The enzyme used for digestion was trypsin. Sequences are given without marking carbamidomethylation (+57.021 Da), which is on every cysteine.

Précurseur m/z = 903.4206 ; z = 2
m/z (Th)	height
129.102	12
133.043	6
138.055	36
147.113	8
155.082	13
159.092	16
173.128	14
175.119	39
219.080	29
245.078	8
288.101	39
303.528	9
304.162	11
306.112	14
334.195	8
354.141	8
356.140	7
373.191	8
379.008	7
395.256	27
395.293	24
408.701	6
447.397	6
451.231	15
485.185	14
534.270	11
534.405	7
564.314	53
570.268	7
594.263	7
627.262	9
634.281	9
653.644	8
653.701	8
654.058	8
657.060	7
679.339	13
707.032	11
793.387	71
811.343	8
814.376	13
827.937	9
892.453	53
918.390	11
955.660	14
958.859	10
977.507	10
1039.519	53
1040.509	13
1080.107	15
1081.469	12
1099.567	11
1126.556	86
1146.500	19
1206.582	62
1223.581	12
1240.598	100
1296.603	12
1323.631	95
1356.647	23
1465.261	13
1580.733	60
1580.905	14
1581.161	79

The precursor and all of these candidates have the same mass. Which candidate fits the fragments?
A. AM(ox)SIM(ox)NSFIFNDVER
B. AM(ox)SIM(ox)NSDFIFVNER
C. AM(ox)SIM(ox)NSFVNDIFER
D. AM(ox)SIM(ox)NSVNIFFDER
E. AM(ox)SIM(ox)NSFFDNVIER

Choice C (AM(ox)SIM(ox)NSFVNDIFER).

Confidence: 0.90
Peak labels: 175.119 y1 | 304.162 y2 | 451.231 y3 | 564.314 y4 | 679.339 y5 | 793.387 y6 | 892.453 y7 | 1039.519 y8 | 1126.556 y9 | 1240.598 y10 | 219.080 b2 | 306.112 b3 | 1223.581 y10-17 | 1323.631 y11-64 | 155.082 b2-64 | 288.101 b3-18